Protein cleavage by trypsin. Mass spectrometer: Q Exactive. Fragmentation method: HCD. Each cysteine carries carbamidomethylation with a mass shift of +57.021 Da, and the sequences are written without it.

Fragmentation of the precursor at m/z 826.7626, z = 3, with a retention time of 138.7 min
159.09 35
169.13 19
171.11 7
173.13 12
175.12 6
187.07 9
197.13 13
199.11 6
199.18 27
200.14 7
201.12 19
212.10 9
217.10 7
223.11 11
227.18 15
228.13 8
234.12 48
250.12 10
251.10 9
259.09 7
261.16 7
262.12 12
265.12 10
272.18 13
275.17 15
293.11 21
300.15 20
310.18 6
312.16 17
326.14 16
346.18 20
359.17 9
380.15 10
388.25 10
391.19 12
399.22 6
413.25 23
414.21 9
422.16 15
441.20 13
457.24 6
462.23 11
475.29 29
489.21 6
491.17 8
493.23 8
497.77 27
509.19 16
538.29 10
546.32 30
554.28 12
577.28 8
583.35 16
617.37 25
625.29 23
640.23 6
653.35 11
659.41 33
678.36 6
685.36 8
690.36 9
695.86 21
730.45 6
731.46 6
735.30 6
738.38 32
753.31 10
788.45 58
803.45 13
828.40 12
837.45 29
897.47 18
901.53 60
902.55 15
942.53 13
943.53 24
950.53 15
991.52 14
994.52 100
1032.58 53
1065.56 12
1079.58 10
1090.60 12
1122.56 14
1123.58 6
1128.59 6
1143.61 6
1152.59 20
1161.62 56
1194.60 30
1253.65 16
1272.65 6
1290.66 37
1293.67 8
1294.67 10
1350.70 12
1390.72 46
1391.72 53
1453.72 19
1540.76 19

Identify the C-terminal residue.
Lysine (K).

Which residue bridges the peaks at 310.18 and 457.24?
The peaks are 147.06 apart, matching phenylalanine (F) with residue mass 147.07.

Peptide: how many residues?
It contains 21 residues.

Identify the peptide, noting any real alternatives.
IIWINYPNNPTSAPPTLEFYK (prob. 99%)

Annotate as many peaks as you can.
{"imm. W": 159.09, "a2": 199.18, "b2": 227.18, "y2": 310.18, "b3": 413.25, "y3": 457.24, "y8++": 497.77, "b6": 803.45, "y7": 897.47, "y8": 994.52, "y9": 1065.56, "b9": 1128.59, "y10": 1152.59, "y12": 1350.70}
Likely interfering peptide: NFPVDELVLYASER [z=2] - y1 175.12, b2 262.12, b3 359.17, y3 391.19, y4 462.23, y5 625.29, y6 738.38, y7 837.45, y8 950.53, y9 1079.58, y10 1194.60, y11 1293.67, y12 1390.72